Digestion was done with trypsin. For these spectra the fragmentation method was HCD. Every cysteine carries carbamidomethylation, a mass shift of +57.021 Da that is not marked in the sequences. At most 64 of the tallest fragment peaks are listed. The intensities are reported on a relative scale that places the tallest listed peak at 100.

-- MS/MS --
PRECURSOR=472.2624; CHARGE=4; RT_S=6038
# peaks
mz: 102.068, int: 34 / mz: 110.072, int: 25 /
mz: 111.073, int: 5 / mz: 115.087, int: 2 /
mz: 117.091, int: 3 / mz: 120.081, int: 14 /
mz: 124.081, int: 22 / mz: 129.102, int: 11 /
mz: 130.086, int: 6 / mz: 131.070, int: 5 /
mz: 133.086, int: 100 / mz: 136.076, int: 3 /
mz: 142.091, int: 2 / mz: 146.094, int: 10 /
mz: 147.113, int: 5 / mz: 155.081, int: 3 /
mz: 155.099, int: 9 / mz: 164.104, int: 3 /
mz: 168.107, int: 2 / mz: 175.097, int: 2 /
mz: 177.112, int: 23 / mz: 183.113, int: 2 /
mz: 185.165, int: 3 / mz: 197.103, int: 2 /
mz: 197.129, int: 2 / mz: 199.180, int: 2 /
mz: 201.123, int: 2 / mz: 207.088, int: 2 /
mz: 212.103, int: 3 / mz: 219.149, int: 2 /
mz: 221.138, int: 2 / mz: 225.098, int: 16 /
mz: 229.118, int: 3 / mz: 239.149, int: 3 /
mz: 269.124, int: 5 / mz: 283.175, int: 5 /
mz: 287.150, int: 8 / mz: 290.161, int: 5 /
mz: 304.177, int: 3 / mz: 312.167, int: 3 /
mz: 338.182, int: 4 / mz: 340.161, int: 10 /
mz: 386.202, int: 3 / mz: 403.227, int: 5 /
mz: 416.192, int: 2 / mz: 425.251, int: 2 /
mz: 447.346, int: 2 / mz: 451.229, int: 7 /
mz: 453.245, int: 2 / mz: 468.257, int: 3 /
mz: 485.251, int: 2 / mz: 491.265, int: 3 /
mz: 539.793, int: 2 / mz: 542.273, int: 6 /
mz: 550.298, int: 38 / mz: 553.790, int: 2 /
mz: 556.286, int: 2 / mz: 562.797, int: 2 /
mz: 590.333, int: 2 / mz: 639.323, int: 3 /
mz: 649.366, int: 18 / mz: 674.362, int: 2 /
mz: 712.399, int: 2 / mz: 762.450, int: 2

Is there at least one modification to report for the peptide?
No reportable modification.

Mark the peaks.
[(403.23, "y3 +REV"), (550.30, "y4 +F"), (649.37, "y5 +V"), (762.45, "y6 +L"), (225.10, "b2 +HS"), (338.18, "b3 +L"), (485.25, "b4 +F"), (556.29, "b5 +A"), (562.80, "b12^2"), (229.12, "y2-18"), (386.20, "y3-17"), (207.09, "b2-18"), (639.32, "b6-18"), (553.79, "b12-18^2"), (197.10, "a2"), (212.10, "int. PGG"), (269.12, "int. PGGG"), (283.18, "int. KPG"), (340.16, "int. PGGGA"), (453.25, "int. PGGGAL"), (110.07, "imm. H"), (120.08, "imm. F")]

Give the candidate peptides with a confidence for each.
HSLFATKPGGGALVFREV
Estimated confidence: 99%

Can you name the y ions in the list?
y3, y4, y5 and y6.